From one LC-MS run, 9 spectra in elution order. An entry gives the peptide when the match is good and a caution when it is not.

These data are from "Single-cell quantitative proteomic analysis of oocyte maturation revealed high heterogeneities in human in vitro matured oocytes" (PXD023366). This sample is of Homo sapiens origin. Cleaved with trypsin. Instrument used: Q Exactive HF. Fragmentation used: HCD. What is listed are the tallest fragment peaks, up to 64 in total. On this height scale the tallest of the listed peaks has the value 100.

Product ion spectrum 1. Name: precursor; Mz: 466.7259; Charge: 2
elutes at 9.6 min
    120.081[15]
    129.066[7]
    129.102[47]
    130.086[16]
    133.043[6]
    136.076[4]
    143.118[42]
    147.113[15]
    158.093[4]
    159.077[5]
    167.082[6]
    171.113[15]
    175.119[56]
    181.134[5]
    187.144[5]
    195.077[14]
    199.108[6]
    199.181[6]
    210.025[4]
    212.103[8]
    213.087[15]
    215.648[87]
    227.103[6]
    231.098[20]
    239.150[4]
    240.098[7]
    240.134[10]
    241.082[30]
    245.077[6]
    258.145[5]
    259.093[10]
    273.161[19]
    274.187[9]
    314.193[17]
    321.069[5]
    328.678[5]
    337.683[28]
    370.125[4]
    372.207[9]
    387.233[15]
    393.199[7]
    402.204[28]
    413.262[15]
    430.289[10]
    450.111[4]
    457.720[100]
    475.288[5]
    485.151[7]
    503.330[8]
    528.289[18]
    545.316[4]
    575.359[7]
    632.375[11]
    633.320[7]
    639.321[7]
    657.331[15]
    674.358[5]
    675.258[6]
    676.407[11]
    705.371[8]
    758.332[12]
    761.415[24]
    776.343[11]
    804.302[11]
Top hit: EEEDVRR - 99%
Intensity explained: 45% | Source protein: NACHT, LRR and PYD domains-containing protein 5 (NLRP5, P59047)
Fragment annotation:
    120.081[15] = n/a
    129.066[7] = n/a
    129.102[47] = n/a
    130.086[16] = n/a
    133.043[6] = n/a
    136.076[4] = n/a
    143.118[42] = n/a
    147.113[15] = n/a
    158.093[4] = y1-NH3
    159.077[5] = n/a
    167.082[6] = n/a
    171.113[15] = n/a
    175.119[56] = y1
    181.134[5] = n/a
    187.144[5] = n/a
    195.077[14] = n/a
    199.108[6] = n/a
    199.181[6] = n/a
    210.025[4] = n/a
    212.103[8] = n/a
    213.087[15] = n/a
    215.648[87] = n/a
    227.103[6] = n/a
    231.098[20] = a2
    239.150[4] = n/a
    240.098[7] = n/a
    240.134[10] = n/a
    241.082[30] = b2-H2O
    245.077[6] = int ED
    258.145[5] = n/a
    259.093[10] = b2
    273.161[19] = y4²⁺
    274.187[9] = n/a
    314.193[17] = y2-NH3
    321.069[5] = n/a
    328.678[5] = y5-H2O²⁺
    337.683[28] = y5²⁺
    370.125[4] = b3-H2O
    372.207[9] = n/a
    387.233[15] = n/a
    393.199[7] = y6-H2O²⁺
    402.204[28] = y6²⁺
    413.262[15] = y3-NH3
    430.289[10] = y3
    450.111[4] = n/a
    457.720[100] = prec-H2O²⁺
    475.288[5] = n/a
    485.151[7] = b4-H2O
    503.330[8] = n/a
    528.289[18] = y4-NH3
    545.316[4] = y4
    575.359[7] = n/a
    632.375[11] = n/a
    633.320[7] = n/a
    639.321[7] = n/a
    657.331[15] = y5-NH3
    674.358[5] = y5
    675.258[6] = n/a
    676.407[11] = n/a
    705.371[8] = n/a
    758.332[12] = b6
    761.415[24] = n/a
    776.343[11] = n/a
    804.302[11] = n/a

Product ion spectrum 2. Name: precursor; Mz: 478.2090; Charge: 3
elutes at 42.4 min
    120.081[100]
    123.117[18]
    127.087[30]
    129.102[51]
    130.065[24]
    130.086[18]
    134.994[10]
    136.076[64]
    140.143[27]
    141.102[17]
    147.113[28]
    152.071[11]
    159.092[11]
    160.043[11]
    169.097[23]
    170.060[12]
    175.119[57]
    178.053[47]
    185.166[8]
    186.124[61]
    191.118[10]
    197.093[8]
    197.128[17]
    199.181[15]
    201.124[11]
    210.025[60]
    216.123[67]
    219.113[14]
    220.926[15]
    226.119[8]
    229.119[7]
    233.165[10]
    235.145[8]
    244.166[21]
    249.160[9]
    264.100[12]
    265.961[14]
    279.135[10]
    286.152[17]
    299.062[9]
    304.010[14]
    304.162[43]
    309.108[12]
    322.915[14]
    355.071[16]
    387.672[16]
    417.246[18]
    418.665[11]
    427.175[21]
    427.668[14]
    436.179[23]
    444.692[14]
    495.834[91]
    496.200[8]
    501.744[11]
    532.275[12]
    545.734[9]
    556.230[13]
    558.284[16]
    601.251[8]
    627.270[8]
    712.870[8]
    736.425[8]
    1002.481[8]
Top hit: NVEAMNFADIER with an aluminium ion in place of three protons (+23.958 Da); the site is not settled - 90%
Source protein: Dihydrolipoyllysine-residue succinyltransferase component of 2-oxoglutarate dehydrogenase complex, mitochondrial (DLST, P36957)
Fragment annotation:
    120.081[100] = immonium F
    123.117[18] = n/a
    127.087[30] = n/a
    129.102[51] = n/a
    130.065[24] = n/a
    130.086[18] = n/a
    134.994[10] = n/a
    136.076[64] = n/a
    140.143[27] = n/a
    141.102[17] = n/a
    147.113[28] = n/a
    152.071[11] = n/a
    159.092[11] = n/a
    160.043[11] = n/a
    169.097[23] = n/a
    170.060[12] = n/a
    175.119[57] = y1
    178.053[47] = n/a
    185.166[8] = n/a
    186.124[61] = a2
    191.118[10] = n/a
    197.093[8] = b2-NH3
    197.128[17] = n/a
    199.181[15] = n/a
    201.124[11] = n/a
    210.025[60] = n/a
    216.123[67] = n/a
    219.113[14] = n/a
    220.926[15] = n/a
    226.119[8] = n/a
    229.119[7] = n/a
    233.165[10] = n/a
    235.145[8] = n/a
    244.166[21] = n/a
    249.160[9] = n/a
    264.100[12] = n/a
    265.961[14] = n/a
    279.135[10] = n/a
    286.152[17] = y2-H2O
    299.062[9] = n/a
    304.010[14] = n/a
    304.162[43] = y2
    309.108[12] = n/a
    322.915[14] = n/a
    355.071[16] = n/a
    387.672[16] = y6²⁺
    417.246[18] = y3
    418.665[11] = n/a
    427.175[21] = n/a
    427.668[14] = n/a
    436.179[23] = y7-NH3²⁺
    444.692[14] = y7²⁺
    495.834[91] = n/a
    496.200[8] = n/a
    501.744[11] = n/a
    532.275[12] = n/a
    545.734[9] = y9²⁺
    556.230[13] = y4
    558.284[16] = n/a
    601.251[8] = y10-H2O²⁺
    627.270[8] = y5
    712.870[8] = n/a
    736.425[8] = n/a
    1002.481[8] = n/a

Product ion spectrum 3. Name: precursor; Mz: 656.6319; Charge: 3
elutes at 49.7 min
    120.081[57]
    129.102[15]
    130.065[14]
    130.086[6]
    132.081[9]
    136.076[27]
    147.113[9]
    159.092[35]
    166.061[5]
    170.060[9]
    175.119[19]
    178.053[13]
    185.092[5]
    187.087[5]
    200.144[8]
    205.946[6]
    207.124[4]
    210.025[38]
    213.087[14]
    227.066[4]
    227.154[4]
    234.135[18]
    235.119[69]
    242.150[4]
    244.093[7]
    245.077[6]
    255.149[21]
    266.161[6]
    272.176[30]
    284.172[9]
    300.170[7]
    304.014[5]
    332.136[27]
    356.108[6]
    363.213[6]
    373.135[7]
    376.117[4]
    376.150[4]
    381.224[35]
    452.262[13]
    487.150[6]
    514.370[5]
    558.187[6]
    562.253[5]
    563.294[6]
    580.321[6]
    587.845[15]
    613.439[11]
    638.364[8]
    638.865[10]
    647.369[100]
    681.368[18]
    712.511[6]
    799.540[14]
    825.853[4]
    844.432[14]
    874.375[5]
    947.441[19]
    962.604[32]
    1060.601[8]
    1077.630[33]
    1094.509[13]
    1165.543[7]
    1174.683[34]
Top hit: WLQDEMAFCYTQAPHK - 99%
Intensity explained: 37% | Source protein: Inactive protein-arginine deiminase type-6 (PADI6, Q6TGC4)
Fragment annotation:
    120.081[57] = immonium F
    129.102[15] = y1-H2O
    130.065[14] = n/a
    130.086[6] = y1-NH3
    132.081[9] = n/a
    136.076[27] = immonium Y
    147.113[9] = y1
    159.092[35] = immonium W
    166.061[5] = n/a
    170.060[9] = n/a
    175.119[19] = n/a
    178.053[13] = n/a
    185.092[5] = n/a
    187.087[5] = n/a
    200.144[8] = n/a
    205.946[6] = n/a
    207.124[4] = n/a
    210.025[38] = n/a
    213.087[14] = n/a
    227.066[4] = n/a
    227.154[4] = n/a
    234.135[18] = n/a
    235.119[69] = n/a
    242.150[4] = n/a
    244.093[7] = n/a
    245.077[6] = n/a
    255.149[21] = n/a
    266.161[6] = y2-H2O
    272.176[30] = a2
    284.172[9] = y2
    300.170[7] = b2
    304.014[5] = n/a
    332.136[27] = n/a
    356.108[6] = n/a
    363.213[6] = y3-H2O
    373.135[7] = int QDE
    376.117[4] = int DEM
    376.150[4] = n/a
    381.224[35] = y3
    452.262[13] = y4
    487.150[6] = n/a
    514.370[5] = n/a
    558.187[6] = n/a
    562.253[5] = n/a
    563.294[6] = y5-NH3
    580.321[6] = y5
    587.845[15] = n/a
    613.439[11] = n/a
    638.364[8] = n/a
    638.865[10] = n/a
    647.369[100] = n/a
    681.368[18] = y6
    712.511[6] = n/a
    799.540[14] = n/a
    825.853[4] = y14-H2O²⁺
    844.432[14] = y7
    874.375[5] = b7
    947.441[19] = y8
    962.604[32] = n/a
    1060.601[8] = n/a
    1077.630[33] = n/a
    1094.509[13] = y9
    1165.543[7] = y10
    1174.683[34] = n/a

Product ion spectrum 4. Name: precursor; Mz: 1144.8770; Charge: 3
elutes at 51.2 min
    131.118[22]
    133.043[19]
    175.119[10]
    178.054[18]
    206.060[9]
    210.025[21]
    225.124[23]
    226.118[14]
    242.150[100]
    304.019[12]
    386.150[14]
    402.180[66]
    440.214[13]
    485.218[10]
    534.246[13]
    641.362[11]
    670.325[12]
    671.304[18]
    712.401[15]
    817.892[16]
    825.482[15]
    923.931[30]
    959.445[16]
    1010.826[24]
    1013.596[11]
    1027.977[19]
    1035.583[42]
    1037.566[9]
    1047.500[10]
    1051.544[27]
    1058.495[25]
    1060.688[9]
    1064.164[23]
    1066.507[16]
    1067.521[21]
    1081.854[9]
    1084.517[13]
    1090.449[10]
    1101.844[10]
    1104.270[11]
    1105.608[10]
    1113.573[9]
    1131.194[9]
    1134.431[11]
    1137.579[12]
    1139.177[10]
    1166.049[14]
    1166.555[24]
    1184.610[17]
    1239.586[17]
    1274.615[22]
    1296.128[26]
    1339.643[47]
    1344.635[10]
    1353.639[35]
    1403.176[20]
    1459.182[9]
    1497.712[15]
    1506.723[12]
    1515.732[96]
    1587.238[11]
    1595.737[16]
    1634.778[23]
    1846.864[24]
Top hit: LQC(cam)PQVDLFYLHAPDHGTPVEETLHAC(cam)QR at M+1 - 85%; LQC(cam)PQ(deam)VDLFYLHAPDHGTPVEETLHAC(cam)QR - 5%
Intensity explained: 65% | Source protein: Aflatoxin B1 aldehyde reductase member 2 (AKR7A2, O43488)
Fragment annotation for the leading candidate:
    131.118[22] = n/a
    133.043[19] = immonium C(cam)
    175.119[10] = y1
    178.054[18] = n/a
    206.060[9] = n/a
    210.025[21] = n/a
    225.124[23] = b2-NH3
    226.118[14] = int PQ
    242.150[100] = b2
    304.019[12] = n/a
    386.150[14] = int QC(cam)P
    402.180[66] = b3
    440.214[13] = int PQVD
    485.218[10] = int C(cam)PQV
    534.246[13] = y4
    641.362[11] = n/a
    670.325[12] = y11²⁺
    671.304[18] = y5
    712.401[15] = n/a
    817.892[16] = y14²⁺
    825.482[15] = n/a
    923.931[30] = y16²⁺
    959.445[16] = y17²⁺
    1010.826[24] = y26³⁺
    1013.596[11] = n/a
    1027.977[19] = y18²⁺
    1035.583[42] = n/a
    1037.566[9] = n/a
    1047.500[10] = n/a
    1051.544[27] = n/a
    1058.495[25] = n/a
    1060.688[9] = n/a
    1064.164[23] = y27³⁺
    1066.507[16] = n/a
    1067.521[21] = n/a
    1081.854[9] = n/a
    1084.517[13] = y19²⁺
    1090.449[10] = n/a
    1101.844[10] = n/a
    1104.270[11] = n/a
    1105.608[10] = n/a
    1113.573[9] = n/a
    1131.194[9] = n/a
    1134.431[11] = n/a
    1137.579[12] = n/a
    1139.177[10] = n/a
    1166.049[14] = y20²⁺
    1166.555[24] = y20²⁺+i
    1184.610[17] = n/a
    1239.586[17] = y21²⁺
    1274.615[22] = n/a
    1296.128[26] = y22²⁺
    1339.643[47] = y11
    1344.635[10] = y23-H2O²⁺
    1353.639[35] = y23²⁺
    1403.176[20] = y24²⁺
    1459.182[9] = n/a
    1497.712[15] = y13
    1506.723[12] = y26-H2O²⁺
    1515.732[96] = y26²⁺
    1587.238[11] = y27-NH3²⁺
    1595.737[16] = y27²⁺
    1634.778[23] = y14
    1846.864[24] = y16

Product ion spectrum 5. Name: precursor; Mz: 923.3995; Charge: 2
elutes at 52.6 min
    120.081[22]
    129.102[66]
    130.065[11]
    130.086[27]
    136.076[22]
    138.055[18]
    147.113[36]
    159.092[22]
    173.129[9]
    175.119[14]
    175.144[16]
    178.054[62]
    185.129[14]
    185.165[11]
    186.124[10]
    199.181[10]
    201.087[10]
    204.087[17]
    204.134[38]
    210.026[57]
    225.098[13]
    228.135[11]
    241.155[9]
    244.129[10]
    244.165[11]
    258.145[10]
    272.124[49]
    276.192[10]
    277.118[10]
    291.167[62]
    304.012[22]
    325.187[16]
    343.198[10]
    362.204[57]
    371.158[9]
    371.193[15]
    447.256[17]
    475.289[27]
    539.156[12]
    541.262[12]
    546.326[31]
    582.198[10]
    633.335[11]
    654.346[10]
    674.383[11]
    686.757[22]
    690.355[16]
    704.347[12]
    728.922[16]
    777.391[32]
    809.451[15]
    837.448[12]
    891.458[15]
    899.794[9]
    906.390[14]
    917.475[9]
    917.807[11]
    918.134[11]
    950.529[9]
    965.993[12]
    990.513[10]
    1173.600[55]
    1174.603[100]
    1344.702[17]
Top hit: GDVVNQDDLYQALASGK with an iron(III) ion in place of three protons (+52.911 Da); the site is not settled - 90%
Source protein: Glyoxylate reductase/hydroxypyruvate reductase (GRHPR, Q9UBQ7)
Fragment annotation:
    120.081[22] = n/a
    129.102[66] = y1-H2O
    130.065[11] = n/a
    130.086[27] = y1-NH3
    136.076[22] = immonium Y
    138.055[18] = n/a
    147.113[36] = y1
    159.092[22] = n/a
    173.129[9] = n/a
    175.119[14] = n/a
    175.144[16] = n/a
    178.054[62] = n/a
    185.129[14] = n/a
    185.165[11] = n/a
    186.124[10] = y2-H2O
    199.181[10] = n/a
    201.087[10] = n/a
    204.087[17] = n/a
    204.134[38] = y2
    210.026[57] = n/a
    225.098[13] = n/a
    228.135[11] = n/a
    241.155[9] = n/a
    244.129[10] = a3
    244.165[11] = n/a
    258.145[10] = n/a
    272.124[49] = b3
    276.192[10] = n/a
    277.118[10] = n/a
    291.167[62] = y3
    304.012[22] = n/a
    325.187[16] = n/a
    343.198[10] = a4
    362.204[57] = y4
    371.158[9] = n/a
    371.193[15] = b4
    447.256[17] = n/a
    475.289[27] = y5
    539.156[12] = n/a
    541.262[12] = n/a
    546.326[31] = y6
    582.198[10] = n/a
    633.335[11] = n/a
    654.346[10] = n/a
    674.383[11] = y7
    686.757[22] = n/a
    690.355[16] = n/a
    704.347[12] = n/a
    728.922[16] = n/a
    777.391[32] = n/a
    809.451[15] = n/a
    837.448[12] = y8
    891.458[15] = n/a
    899.794[9] = n/a
    906.390[14] = n/a
    917.475[9] = n/a
    917.807[11] = n/a
    918.134[11] = n/a
    950.529[9] = y9
    965.993[12] = n/a
    990.513[10] = n/a
    1173.600[55] = n/a
    1174.603[100] = n/a
    1344.702[17] = n/a

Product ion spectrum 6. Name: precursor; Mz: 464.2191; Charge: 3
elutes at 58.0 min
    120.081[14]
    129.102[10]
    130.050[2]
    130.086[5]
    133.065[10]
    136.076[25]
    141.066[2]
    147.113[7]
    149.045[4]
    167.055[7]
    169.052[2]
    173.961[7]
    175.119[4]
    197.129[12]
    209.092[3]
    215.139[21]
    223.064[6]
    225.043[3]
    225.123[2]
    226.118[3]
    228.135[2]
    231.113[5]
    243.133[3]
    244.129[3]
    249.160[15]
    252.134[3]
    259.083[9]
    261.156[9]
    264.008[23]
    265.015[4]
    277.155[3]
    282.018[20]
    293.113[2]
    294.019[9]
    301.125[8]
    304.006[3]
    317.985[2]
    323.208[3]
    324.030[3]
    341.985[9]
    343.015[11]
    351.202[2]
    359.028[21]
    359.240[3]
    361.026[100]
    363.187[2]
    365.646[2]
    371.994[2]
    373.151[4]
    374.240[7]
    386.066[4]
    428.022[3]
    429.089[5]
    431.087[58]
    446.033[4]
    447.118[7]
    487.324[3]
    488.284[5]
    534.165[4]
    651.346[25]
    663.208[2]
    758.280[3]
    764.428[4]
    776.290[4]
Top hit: ELPPGVEELLNK with an iron(III) ion in place of three protons (+52.911 Da) (unlocalised) - 40%
Fragment annotation:
    120.081[14] = n/a
    129.102[10] = y1-H2O
    130.050[2] = n/a
    130.086[5] = y1-NH3
    133.065[10] = n/a
    136.076[25] = n/a
    141.066[2] = n/a
    147.113[7] = y1
    149.045[4] = n/a
    167.055[7] = n/a
    169.052[2] = n/a
    173.961[7] = n/a
    175.119[4] = n/a
    197.129[12] = n/a
    209.092[3] = n/a
    215.139[21] = a2
    223.064[6] = n/a
    225.043[3] = n/a
    225.123[2] = b2-H2O
    226.118[3] = n/a
    228.135[2] = n/a
    231.113[5] = n/a
    243.133[3] = b2
    244.129[3] = y2-NH3
    249.160[15] = n/a
    252.134[3] = n/a
    259.083[9] = n/a
    261.156[9] = y2
    264.008[23] = n/a
    265.015[4] = n/a
    277.155[3] = n/a
    282.018[20] = n/a
    293.113[2] = n/a
    294.019[9] = n/a
    301.125[8] = n/a
    304.006[3] = n/a
    317.985[2] = n/a
    323.208[3] = n/a
    324.030[3] = n/a
    341.985[9] = n/a
    343.015[11] = n/a
    351.202[2] = n/a
    359.028[21] = n/a
    359.240[3] = n/a
    361.026[100] = n/a
    363.187[2] = n/a
    365.646[2] = n/a
    371.994[2] = n/a
    373.151[4] = n/a
    374.240[7] = y3
    386.066[4] = n/a
    428.022[3] = n/a
    429.089[5] = n/a
    431.087[58] = n/a
    446.033[4] = n/a
    447.118[7] = n/a
    487.324[3] = y4
    488.284[5] = n/a
    534.165[4] = n/a
    651.346[25] = n/a
    663.208[2] = n/a
    758.280[3] = n/a
    764.428[4] = n/a
    776.290[4] = n/a

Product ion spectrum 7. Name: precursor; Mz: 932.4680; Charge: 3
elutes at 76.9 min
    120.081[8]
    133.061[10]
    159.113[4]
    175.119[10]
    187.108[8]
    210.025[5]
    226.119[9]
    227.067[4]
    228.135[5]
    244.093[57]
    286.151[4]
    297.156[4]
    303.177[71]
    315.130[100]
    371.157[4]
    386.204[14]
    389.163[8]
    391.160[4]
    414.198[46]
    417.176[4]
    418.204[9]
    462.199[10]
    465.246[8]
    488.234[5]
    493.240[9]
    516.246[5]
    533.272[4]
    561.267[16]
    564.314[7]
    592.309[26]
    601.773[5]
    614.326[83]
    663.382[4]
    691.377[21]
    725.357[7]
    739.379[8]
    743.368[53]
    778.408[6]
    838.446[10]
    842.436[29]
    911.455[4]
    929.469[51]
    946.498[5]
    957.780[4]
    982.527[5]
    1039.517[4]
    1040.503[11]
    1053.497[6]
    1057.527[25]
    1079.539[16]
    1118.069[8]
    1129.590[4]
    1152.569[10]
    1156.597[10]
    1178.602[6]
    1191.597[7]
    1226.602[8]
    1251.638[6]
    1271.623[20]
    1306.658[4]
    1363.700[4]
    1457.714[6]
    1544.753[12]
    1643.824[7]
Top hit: DQAVFPQN(-nh3)GLVVSSVDVQSVEPVDQR - 45%; DQAVFPQ(-nh3)NGLVVSSVDVQSVEPVDQR - 30%
Fragment annotation for the leading candidate:
    120.081[8] = immonium F
    133.061[10] = n/a
    159.113[4] = int VS-CO
    175.119[10] = y1
    187.108[8] = int VS
    210.025[5] = n/a
    226.119[9] = int PQ
    227.067[4] = b2-NH3
    228.135[5] = int VQ
    244.093[57] = b2
    286.151[4] = y2-NH3
    297.156[4] = n/a
    303.177[71] = y2
    315.130[100] = b3
    371.157[4] = n/a
    386.204[14] = a4
    389.163[8] = int SSVD
    391.160[4] = n/a
    414.198[46] = b4
    417.176[4] = n/a
    418.204[9] = y3
    462.199[10] = n/a
    465.246[8] = n/a
    488.234[5] = n/a
    493.240[9] = int PQN(-nh3)GL
    516.246[5] = n/a
    533.272[4] = a5
    561.267[16] = b5
    564.314[7] = n/a
    592.309[26] = int PQN(-nh3)GLV
    601.773[5] = n/a
    614.326[83] = y5
    663.382[4] = n/a
    691.377[21] = n/a
    725.357[7] = y6-H2O
    739.379[8] = n/a
    743.368[53] = y6
    778.408[6] = n/a
    838.446[10] = n/a
    842.436[29] = y7
    911.455[4] = y8-H2O
    929.469[51] = y8
    946.498[5] = n/a
    957.780[4] = n/a
    982.527[5] = n/a
    1039.517[4] = y9-H2O
    1040.503[11] = y9-NH3
    1053.497[6] = b10
    1057.527[25] = y9
    1079.539[16] = n/a
    1118.069[8] = y21²⁺
    1129.590[4] = n/a
    1152.569[10] = b11
    1156.597[10] = y10
    1178.602[6] = n/a
    1191.597[7] = y22²⁺
    1226.602[8] = n/a
    1251.638[6] = b12
    1271.623[20] = y11
    1306.658[4] = n/a
    1363.700[4] = n/a
    1457.714[6] = y13
    1544.753[12] = y14
    1643.824[7] = y15

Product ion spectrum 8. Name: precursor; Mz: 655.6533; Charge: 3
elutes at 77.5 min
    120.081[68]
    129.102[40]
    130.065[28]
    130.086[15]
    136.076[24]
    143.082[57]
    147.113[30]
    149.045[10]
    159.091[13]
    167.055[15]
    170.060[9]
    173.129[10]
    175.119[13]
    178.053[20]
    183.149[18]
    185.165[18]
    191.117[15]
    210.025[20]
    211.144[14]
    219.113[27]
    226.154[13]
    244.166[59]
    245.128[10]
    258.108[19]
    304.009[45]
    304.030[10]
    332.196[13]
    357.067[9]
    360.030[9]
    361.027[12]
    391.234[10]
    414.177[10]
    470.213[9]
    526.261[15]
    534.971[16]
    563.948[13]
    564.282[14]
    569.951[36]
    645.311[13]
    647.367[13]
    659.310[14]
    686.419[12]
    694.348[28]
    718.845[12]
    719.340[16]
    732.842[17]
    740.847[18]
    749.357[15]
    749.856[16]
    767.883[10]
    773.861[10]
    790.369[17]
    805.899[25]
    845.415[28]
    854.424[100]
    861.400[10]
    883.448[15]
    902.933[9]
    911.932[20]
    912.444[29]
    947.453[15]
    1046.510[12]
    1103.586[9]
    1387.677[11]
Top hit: AADPLNLSFLLDEHFPK plus a calcium ion in place of two protons (+37.947 Da), site not determined - 90%
Source protein: NACHT, LRR and PYD domains-containing protein 13 (NLRP13, Q86W25)
Fragment annotation:
    120.081[68] = immonium F
    129.102[40] = y1-H2O
    130.065[28] = n/a
    130.086[15] = y1-NH3
    136.076[24] = n/a
    143.082[57] = b2
    147.113[30] = y1
    149.045[10] = n/a
    159.091[13] = n/a
    167.055[15] = n/a
    170.060[9] = n/a
    173.129[10] = n/a
    175.119[13] = n/a
    178.053[20] = n/a
    183.149[18] = int PL-CO
    185.165[18] = n/a
    191.117[15] = n/a
    210.025[20] = n/a
    211.144[14] = int PL
    219.113[27] = n/a
    226.154[13] = y2-H2O
    244.166[59] = y2
    245.128[10] = int FP
    258.108[19] = b3
    304.009[45] = n/a
    304.030[10] = n/a
    332.196[13] = n/a
    357.067[9] = n/a
    360.030[9] = n/a
    361.027[12] = n/a
    391.234[10] = y3
    414.177[10] = int EHF
    470.213[9] = n/a
    526.261[15] = n/a
    534.971[16] = n/a
    563.948[13] = n/a
    564.282[14] = b6-H2O
    569.951[36] = y14³⁺
    645.311[13] = n/a
    647.367[13] = n/a
    659.310[14] = n/a
    686.419[12] = n/a
    694.348[28] = n/a
    718.845[12] = n/a
    719.340[16] = n/a
    732.842[17] = n/a
    740.847[18] = y12-NH3²⁺
    749.357[15] = y12²⁺
    749.856[16] = y12²⁺+i
    767.883[10] = n/a
    773.861[10] = n/a
    790.369[17] = n/a
    805.899[25] = y13²⁺
    845.415[28] = y14-H2O²⁺
    854.424[100] = y14²⁺
    861.400[10] = b15²⁺
    883.448[15] = n/a
    902.933[9] = y15-H2O²⁺
    911.932[20] = y15²⁺
    912.444[29] = b9-NH3
    947.453[15] = y16²⁺
    1046.510[12] = n/a
    1103.586[9] = n/a
    1387.677[11] = n/a

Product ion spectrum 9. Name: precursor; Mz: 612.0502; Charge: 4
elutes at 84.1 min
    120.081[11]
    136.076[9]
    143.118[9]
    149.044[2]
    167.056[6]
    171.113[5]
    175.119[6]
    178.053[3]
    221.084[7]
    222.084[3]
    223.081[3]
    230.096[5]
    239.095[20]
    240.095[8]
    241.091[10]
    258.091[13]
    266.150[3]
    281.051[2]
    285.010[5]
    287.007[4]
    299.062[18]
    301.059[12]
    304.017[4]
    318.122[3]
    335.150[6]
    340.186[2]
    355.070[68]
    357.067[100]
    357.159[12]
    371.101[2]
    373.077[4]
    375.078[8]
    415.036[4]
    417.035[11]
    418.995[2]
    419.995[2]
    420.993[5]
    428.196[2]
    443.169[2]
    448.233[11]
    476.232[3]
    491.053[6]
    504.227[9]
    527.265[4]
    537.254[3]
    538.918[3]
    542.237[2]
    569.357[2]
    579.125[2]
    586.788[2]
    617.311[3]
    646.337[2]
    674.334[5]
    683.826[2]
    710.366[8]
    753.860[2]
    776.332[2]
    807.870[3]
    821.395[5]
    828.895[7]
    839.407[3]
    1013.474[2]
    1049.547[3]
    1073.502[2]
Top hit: VAPC(cam)VFIPC(cam)TQVPLEVYLC(cam)R + an aluminium ion in place of three protons (+23.958 Da) (site open) - 75%
Fragment annotation:
    120.081[11] = immonium F
    136.076[9] = immonium Y
    143.118[9] = a2
    149.044[2] = n/a
    167.056[6] = n/a
    171.113[5] = b2
    175.119[6] = y1
    178.053[3] = n/a
    221.084[7] = n/a
    222.084[3] = n/a
    223.081[3] = n/a
    230.096[5] = n/a
    239.095[20] = n/a
    240.095[8] = n/a
    241.091[10] = n/a
    258.091[13] = n/a
    266.150[3] = n/a
    281.051[2] = n/a
    285.010[5] = n/a
    287.007[4] = n/a
    299.062[18] = n/a
    301.059[12] = n/a
    304.017[4] = n/a
    318.122[3] = y2-NH3
    335.150[6] = y2
    340.186[2] = n/a
    355.070[68] = n/a
    357.067[100] = n/a
    357.159[12] = n/a
    371.101[2] = n/a
    373.077[4] = n/a
    375.078[8] = n/a
    415.036[4] = n/a
    417.035[11] = n/a
    418.995[2] = n/a
    419.995[2] = n/a
    420.993[5] = n/a
    428.196[2] = b4
    443.169[2] = n/a
    448.233[11] = y3
    476.232[3] = n/a
    491.053[6] = n/a
    504.227[9] = n/a
    527.265[4] = b5
    537.254[3] = y8²⁺
    538.918[3] = n/a
    542.237[2] = n/a
    569.357[2] = n/a
    579.125[2] = n/a
    586.788[2] = y9²⁺
    617.311[3] = n/a
    646.337[2] = a6
    674.334[5] = b6
    683.826[2] = n/a
    710.366[8] = y5
    753.860[2] = n/a
    776.332[2] = n/a
    807.870[3] = n/a
    821.395[5] = n/a
    828.895[7] = n/a
    839.407[3] = n/a
    1013.474[2] = n/a
    1049.547[3] = n/a
    1073.502[2] = y8